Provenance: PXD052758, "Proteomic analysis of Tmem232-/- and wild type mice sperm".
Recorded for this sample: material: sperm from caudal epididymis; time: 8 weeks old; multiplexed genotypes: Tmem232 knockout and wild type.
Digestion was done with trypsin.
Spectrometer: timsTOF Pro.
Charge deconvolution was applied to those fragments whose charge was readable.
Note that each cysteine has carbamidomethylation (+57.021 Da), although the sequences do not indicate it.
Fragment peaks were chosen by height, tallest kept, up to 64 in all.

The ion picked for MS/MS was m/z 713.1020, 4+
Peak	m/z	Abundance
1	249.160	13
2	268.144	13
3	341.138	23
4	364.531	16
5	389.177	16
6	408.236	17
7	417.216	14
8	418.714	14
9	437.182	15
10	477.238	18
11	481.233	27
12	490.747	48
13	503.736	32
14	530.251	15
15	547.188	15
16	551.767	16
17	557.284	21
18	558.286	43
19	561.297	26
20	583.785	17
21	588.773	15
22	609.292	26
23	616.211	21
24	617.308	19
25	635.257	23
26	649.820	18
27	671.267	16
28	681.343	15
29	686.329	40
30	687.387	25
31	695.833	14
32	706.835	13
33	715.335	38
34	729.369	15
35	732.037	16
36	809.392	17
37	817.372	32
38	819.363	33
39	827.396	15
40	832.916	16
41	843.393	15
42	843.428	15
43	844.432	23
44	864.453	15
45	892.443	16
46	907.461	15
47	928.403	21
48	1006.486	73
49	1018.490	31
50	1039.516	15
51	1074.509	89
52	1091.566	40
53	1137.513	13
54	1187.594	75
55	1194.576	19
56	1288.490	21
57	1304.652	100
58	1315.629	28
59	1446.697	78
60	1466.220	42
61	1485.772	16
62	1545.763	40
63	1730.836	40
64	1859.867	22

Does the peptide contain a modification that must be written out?
No.

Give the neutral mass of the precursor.
From (m/z − 1.00728) × 4 we get 2848.379 Da.

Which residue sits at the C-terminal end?
It is lysine (K).

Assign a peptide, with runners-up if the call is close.
KVEKDENYINAVMQLGSIMEHCIK
Reliability: 99%

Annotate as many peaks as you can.
503.736 b8^2+
551.767 b9-17^2+
557.284 y4
617.308 b10^2+
649.820 y11-17^2+
686.329 y5
715.335 y12-17^2+
729.369 b6
817.372 y6
843.428 b7
1006.486 b8
1074.509 y9
1187.594 y10
1304.652 b11
1315.629 y11
1446.697 y12
1545.763 y13
1730.836 y15

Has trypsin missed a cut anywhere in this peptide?
2: after K1 and K4.